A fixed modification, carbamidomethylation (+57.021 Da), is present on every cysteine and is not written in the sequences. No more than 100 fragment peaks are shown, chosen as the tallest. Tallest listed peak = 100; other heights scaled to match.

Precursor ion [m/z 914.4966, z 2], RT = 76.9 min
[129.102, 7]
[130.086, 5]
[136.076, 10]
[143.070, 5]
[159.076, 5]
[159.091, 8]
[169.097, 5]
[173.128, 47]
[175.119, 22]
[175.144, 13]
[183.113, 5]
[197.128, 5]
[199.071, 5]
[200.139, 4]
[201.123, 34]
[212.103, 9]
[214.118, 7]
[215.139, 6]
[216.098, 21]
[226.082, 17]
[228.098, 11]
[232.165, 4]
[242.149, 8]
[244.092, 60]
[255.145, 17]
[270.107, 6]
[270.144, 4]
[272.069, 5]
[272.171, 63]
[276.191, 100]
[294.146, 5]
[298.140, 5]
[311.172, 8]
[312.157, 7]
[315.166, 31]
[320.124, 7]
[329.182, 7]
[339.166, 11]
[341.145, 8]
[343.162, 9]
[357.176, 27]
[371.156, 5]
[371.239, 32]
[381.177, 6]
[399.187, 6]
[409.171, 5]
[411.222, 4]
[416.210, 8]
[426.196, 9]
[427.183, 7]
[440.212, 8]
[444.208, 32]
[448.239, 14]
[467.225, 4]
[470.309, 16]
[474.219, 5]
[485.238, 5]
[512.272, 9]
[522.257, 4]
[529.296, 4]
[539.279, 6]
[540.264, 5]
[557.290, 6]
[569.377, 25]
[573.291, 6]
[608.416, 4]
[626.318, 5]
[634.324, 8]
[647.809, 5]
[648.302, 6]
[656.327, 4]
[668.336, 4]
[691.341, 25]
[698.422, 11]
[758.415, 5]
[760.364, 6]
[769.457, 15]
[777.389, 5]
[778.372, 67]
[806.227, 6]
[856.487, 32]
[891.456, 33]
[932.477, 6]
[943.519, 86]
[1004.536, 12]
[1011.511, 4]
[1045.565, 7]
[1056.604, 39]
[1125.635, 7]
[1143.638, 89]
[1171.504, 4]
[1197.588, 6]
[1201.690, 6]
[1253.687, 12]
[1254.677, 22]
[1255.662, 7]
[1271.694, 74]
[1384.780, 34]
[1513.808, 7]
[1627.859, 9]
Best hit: TVNELQSLSSAEVVVPR - almost certain
Theoretical neutral mass: 1826.9738 Da
Mass error: +2.7 ppm
Matched intensity: 64%
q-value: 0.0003
Protein match: Insulin-like growth factor 2 mRNA-binding protein 3 (Igf2bp3, Q9CPN8)
Position in protein: 509-525
Protein's organism: Mus musculus
Order not shown by the fragments: T1-V2
Ion assignments: 159.076 SA internal, 173.128 a2+, 175.119 y1+, 183.113 b2-H2O+, 197.128 VP internal, 201.123 b2+, 214.118 VN internal, 216.098 QS internal, 226.082 NE-H2O internal, 242.149 LQ internal, 244.092 NE internal, 255.145 y2-NH3+, 272.171 y2+, 298.140 b3-NH3+, 311.172 LQS-H2O internal, 315.166 b3+, 329.182 LQS internal, 339.166 NEL-H2O internal, 343.162 VNE internal, 357.176 NEL internal, 371.239 y3+, 426.196 b4-H2O+, 427.183 b4-NH3+, 444.208 b4+, 470.309 y4+, 485.238 NELQ internal, 529.296 a5+, 539.279 b5-H2O+, 540.264 b5-NH3+, 557.290 b5+, 569.377 y5+, 698.422 y6+, 769.457 y7+, 856.487 y8+, 943.519 y9+, 1056.604 y10+, 1125.635 y11-H2O+, 1143.638 y11+, 1253.687 y12-H2O+, 1254.677 y12-NH3+, 1271.694 y12+, 1384.780 y13+, 1513.808 y14+, 1627.859 y15+

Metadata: Sample organism: Mus musculus. The digestion used trypsin. Instrument and fragmentation method: Q Exactive HF, HCD.